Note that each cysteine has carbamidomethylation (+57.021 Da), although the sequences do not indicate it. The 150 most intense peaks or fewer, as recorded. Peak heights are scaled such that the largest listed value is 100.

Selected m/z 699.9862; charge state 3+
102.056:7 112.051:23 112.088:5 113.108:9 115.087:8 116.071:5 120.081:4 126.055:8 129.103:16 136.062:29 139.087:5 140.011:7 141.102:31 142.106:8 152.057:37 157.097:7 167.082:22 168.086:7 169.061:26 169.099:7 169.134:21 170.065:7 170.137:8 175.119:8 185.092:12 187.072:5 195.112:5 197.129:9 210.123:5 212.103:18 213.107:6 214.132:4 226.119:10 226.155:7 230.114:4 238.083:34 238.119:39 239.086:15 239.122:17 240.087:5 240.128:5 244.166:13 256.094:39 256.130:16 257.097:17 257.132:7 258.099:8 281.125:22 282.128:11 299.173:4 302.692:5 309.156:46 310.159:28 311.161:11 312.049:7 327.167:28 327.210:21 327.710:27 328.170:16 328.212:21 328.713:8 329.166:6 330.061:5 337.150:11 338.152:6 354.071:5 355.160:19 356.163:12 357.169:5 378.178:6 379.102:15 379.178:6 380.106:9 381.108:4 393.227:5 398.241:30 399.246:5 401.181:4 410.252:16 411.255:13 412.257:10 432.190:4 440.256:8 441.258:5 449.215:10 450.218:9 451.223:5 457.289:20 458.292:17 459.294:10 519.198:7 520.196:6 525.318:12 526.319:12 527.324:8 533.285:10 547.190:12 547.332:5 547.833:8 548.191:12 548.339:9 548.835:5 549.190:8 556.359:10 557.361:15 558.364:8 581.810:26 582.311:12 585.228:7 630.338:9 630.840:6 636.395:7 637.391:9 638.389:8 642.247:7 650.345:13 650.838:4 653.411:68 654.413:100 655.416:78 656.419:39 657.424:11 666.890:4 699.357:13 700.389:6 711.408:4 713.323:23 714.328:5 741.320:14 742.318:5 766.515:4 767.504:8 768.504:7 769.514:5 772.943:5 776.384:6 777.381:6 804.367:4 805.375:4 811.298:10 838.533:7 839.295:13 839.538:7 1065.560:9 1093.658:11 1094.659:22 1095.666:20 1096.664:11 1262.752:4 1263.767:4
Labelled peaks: 102.056 -> immonium E | 112.088 -> immonium R-NH3 | 129.103 -> y1-H2O | 226.155 -> y2-H2O | 244.166 -> y2 | 398.241 -> y4 | 399.246 -> y4 iso1 | 401.181 -> b3 | 533.285 -> y10++ | 581.810 -> y11++ | 582.311 -> y11++ iso1 | 585.228 -> b5-H3PO4 | 630.338 -> y12++ | 630.840 -> y12++ iso1 | 642.247 -> b6-H3PO4 | 711.408 -> y7 | 741.320 -> b7-H3PO4 | 742.318 -> b7-H3PO4 iso1 | 811.298 -> a7 | 839.295 -> b7 | 1065.560 -> y10
Candidate: REDS[Phospho]DGVPPPQELAEPGPK
Confidence: 90%
Modifications: phosphorylation on S4 | Formula: C86H137N24O35P | Precursor mass error: -2.3 ppm | Matched intensity: 11% | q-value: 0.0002 | Protein's organism: Neurospora crassa | Observed mass: 2096.937 Da

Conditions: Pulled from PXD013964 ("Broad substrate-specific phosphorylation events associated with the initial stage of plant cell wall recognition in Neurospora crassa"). The sample comes from Neurospora crassa. The sample was digested using trypsin. Acquisition instrument: Q Exactive.